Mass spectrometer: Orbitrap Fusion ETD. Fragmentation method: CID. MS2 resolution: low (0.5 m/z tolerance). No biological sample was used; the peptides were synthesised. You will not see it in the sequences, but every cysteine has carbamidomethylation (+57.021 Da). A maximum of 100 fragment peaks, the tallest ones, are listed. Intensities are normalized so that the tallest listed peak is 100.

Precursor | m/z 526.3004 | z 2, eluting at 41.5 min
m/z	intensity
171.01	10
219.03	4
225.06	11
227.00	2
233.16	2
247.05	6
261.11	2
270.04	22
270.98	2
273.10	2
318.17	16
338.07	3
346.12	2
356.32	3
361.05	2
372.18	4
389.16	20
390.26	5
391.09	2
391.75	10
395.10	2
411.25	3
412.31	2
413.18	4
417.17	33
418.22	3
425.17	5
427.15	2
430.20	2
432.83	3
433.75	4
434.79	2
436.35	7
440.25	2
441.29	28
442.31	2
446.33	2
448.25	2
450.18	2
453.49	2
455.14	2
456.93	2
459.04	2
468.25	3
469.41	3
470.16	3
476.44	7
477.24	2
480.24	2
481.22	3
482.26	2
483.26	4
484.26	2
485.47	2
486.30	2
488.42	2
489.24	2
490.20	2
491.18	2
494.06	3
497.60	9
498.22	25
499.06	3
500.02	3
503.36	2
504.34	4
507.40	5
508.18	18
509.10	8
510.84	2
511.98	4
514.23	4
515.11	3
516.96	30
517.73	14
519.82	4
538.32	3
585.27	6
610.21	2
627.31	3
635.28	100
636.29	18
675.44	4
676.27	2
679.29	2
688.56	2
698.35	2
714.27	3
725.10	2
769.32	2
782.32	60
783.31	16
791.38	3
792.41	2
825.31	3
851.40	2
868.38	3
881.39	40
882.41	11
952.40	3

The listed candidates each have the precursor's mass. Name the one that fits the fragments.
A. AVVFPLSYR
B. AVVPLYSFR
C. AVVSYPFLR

Answer: A
b and y ions that find a matching peak: 16 for A, 8 for B and 9 for C.

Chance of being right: 99%
Annotation:
- y2, 338.07
- y3, 425.17
- y5, 635.28
- y5++, 318.17
- y6, 782.32
- y6++, 391.75
- y7, 881.39
- y7++, 441.29
- b2, 171.01
- b3, 270.04
- b4, 417.17
- b5, 514.23
- b6, 627.31
- b7, 714.27
- a4, 389.16
- precursor-H2O++, 516.96
- b4 isotope, 418.22
- y5 isotope, 636.29
- y6 isotope, 783.31
- y7 isotope, 882.41